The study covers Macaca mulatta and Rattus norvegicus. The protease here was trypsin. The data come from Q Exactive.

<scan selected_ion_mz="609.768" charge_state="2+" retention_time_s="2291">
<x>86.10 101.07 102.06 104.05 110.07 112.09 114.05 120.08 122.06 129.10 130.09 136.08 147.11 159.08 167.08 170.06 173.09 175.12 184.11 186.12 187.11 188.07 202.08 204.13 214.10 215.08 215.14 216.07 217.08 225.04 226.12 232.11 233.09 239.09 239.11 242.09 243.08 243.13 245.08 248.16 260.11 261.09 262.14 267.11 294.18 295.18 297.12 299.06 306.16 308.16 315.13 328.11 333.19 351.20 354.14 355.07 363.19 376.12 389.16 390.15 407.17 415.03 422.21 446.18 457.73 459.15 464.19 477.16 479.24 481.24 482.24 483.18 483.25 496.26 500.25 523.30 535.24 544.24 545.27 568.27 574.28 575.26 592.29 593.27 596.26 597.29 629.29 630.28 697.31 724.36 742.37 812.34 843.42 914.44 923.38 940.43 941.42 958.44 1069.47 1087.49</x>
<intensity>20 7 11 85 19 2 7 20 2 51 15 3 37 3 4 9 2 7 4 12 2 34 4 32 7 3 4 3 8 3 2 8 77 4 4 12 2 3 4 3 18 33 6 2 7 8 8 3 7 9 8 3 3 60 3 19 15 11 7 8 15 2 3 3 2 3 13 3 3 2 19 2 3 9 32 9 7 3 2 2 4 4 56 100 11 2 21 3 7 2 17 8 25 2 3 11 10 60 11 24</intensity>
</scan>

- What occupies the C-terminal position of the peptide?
  K (lysine).

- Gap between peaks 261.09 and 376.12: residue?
  A difference of 115.03 is observed; it matches aspartate (D), residue mass 115.03.

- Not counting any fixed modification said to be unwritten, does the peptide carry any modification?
  The answer is no.

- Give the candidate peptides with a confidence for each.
  MEDTLEHTDK [99%]

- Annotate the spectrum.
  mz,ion
104.05,immonium M
233.09,a2
958.44,y8
129.10,y1-H2O
147.11,y1
261.09,b2
500.25,y4
843.42,y7
1087.49,y9
629.29,y5
86.10,immonium L/I
110.07,immonium H
482.24,y4-H2O
742.37,y6
130.09,y1-NH3
363.19,y3
1069.47,y9-H2O
376.12,b3
102.06,immonium E
940.43,y8-H2O
941.42,y8-NH3
217.08,DT internal
535.24,y9-H2O²⁺
262.14,y2
215.14,TL internal
239.11,HT internal
245.08,ED internal
477.16,b4
354.14,HTD internal
544.24,y9²⁺
459.15,b4-H2O
243.13,LE internal
422.21,y7²⁺
724.36,y6-H2O
481.24,TLEH internal
243.08,b2-H2O
483.18,EHTD internal
267.11,EH internal

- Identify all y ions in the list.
  y1, y2, y3, y4, y5, y6, y7, y8 and y9.